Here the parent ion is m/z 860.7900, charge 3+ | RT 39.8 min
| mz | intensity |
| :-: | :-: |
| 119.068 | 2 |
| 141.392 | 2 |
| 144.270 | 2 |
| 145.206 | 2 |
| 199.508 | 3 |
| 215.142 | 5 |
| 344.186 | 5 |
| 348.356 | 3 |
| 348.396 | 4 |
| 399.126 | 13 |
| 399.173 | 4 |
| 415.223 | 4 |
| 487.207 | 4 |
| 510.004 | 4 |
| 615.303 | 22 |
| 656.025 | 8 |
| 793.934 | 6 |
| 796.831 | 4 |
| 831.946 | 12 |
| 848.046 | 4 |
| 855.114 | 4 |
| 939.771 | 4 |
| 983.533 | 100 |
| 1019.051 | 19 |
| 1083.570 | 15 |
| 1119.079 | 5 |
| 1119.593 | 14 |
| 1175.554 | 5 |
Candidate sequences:
  KSKAEAEALYQTKFQELQLAAGR (weak)
  TLQQEAVARQTTFLGSPGPRHER via the M+1 peak (very weak)
Matched peaks, taking the likeliest candidate: 855.114 = parent-NH3^3 | 983.533 = b(17)^2 | 1019.051 = y(18)^2 | 1083.570 = y(19)^2 | 1119.079 = y(20)^2

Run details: The sample analysed here came from Homo sapiens. enzyme=trypsin. MS/MS fragmentation: HCD.